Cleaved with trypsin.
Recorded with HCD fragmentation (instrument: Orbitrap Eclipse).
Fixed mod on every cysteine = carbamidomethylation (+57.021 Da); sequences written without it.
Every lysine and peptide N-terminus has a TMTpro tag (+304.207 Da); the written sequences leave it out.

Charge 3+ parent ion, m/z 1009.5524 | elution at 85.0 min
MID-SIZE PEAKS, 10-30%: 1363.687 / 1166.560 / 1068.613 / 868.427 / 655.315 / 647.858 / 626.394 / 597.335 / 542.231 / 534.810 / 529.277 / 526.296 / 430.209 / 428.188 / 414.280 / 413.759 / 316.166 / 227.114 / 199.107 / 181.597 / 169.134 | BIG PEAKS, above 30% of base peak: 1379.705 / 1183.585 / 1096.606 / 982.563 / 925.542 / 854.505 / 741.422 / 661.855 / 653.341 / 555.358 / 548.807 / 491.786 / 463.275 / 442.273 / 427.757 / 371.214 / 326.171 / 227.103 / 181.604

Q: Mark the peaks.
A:
- y2 +HA, 227.114
- y5 +GGS, 428.188
- y6 +N, 542.231
- y7 +I, 655.315
- y9 +NV, 868.427
- y12 +PAF, 1183.585
- y14 +PV, 1379.705
- b1 +H, 442.273
- b2 +I, 555.358
- b3 +A, 626.394
- b4 +D, 741.422
- b4++, 371.214
- b5 +L, 854.505
- b5++, 427.757
- b6 +A, 925.542
- b6++, 463.275
- b7 +G, 982.563
- b7++, 491.786
- b8 +N, 1096.606
- b8++, 548.807
- b9++ +P, 597.335
- b10++ +E, 661.855
- y12-NH3, 1166.560
- b10-NH3++, 653.341
- a1, 414.280
- a8, 1068.613
- internal PE-CO, 199.107
- internal PE, 227.103
- internal PAF, 316.166
- internal PEV, 326.171
- internal PAFN, 430.209
- internal PAFNV, 529.277

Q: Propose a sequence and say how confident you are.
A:
- HIADLAGNPEVILPVPAFNVINGGSHA	99%

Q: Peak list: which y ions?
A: y2, y5, y6, y7, y9, y12 and y14.

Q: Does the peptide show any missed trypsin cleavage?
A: None were missed.

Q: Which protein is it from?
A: Alpha-enolase (Eno1, P17182), residues 133 to 159 (not unique: other genes encoding it, 1).